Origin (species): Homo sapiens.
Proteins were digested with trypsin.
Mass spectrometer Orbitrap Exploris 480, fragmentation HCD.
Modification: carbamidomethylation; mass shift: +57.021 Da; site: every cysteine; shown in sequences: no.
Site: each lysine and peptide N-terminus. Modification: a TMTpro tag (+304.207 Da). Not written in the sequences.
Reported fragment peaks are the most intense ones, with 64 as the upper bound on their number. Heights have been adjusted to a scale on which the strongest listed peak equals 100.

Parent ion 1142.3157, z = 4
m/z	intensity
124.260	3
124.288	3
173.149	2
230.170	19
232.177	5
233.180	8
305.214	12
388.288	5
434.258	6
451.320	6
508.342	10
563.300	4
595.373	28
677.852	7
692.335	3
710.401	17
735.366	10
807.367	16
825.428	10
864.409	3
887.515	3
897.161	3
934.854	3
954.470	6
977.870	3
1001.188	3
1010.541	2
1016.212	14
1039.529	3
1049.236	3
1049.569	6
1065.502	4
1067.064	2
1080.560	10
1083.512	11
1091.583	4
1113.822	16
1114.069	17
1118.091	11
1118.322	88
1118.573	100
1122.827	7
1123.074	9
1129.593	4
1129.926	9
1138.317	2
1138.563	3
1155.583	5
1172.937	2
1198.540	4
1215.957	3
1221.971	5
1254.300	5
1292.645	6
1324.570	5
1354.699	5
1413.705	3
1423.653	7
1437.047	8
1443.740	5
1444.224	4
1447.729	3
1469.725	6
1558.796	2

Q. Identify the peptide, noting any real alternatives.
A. EEENKDDEEKPKIEDVGS(+79.97)DEEDDSGK
Match confidence: 0.99

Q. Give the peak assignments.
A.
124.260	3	?
124.288	3	?
173.149	2	?
230.170	19	?
232.177	5	?
233.180	8	?
305.214	12	intact tag
388.288	5	?
434.258	6	b1+
451.320	6	y1+
508.342	10	y2+
563.300	4	b2+
595.373	28	y3+
677.852	7	?
692.335	3	b3+
710.401	17	y4+
735.366	10	?
807.367	16	?
825.428	10	y5+
864.409	3	?
887.515	3	internal PKIED
897.161	3	?
934.854	3	?
954.470	6	y6+
977.870	3	?
1001.188	3	?
1010.541	2	?
1016.212	14	?
1039.529	3	?
1049.236	3	?
1049.569	6	?
1065.502	4	y7-H2O+
1067.064	2	?
1080.560	10	?
1083.512	11	y7+
1091.583	4	?
1113.822	16	?
1114.069	17	?
1118.091	11	?
1118.322	88	?
1118.573	100	?
1122.827	7	?
1123.074	9	?
1129.593	4	?
1129.926	9	?
1138.317	2	?
1138.563	3	?
1155.583	5	y16-H3PO4++
1172.937	2	?
1198.540	4	y8+
1215.957	3	?
1221.971	5	?
1254.300	5	y22+++
1292.645	6	?
1324.570	5	?
1354.699	5	?
1413.705	3	?
1423.653	7	y11-H3PO4+
1437.047	8	?
1443.740	5	?
1444.224	4	?
1447.729	3	?
1469.725	6	?
1558.796	2	?